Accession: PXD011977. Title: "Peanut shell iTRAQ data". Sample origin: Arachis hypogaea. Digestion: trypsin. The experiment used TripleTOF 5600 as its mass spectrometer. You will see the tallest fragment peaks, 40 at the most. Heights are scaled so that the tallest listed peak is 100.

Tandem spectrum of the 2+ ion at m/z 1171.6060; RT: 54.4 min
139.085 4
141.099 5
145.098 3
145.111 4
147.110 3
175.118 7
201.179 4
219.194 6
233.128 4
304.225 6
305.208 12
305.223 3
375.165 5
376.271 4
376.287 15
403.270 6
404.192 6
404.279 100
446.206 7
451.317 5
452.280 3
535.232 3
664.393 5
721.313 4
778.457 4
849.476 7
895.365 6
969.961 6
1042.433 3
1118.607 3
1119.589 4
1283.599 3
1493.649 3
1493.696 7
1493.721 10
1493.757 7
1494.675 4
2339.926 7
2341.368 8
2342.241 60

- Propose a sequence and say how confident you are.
  #1 [+304.2054]-VPYNAPLIQFSSWMGGDR 0.99

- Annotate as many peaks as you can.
  404.28 [b1]; 376.29 [a1]; 1493.72 [y13]; 849.48 [b5]; 175.12 [y1]; 446.21 [int PYNA]; 404.19 [y4]; 895.37 [y8]; 969.96 [y17(2+)]; 375.17 [int PYN]; 664.39 [b3]; 721.31 [y6]; 1042.43 [y9]; 535.23 [y5]; 1283.60 [y11]

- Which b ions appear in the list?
  b1, b3 and b5.

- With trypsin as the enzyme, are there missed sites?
  Missed sites: 0.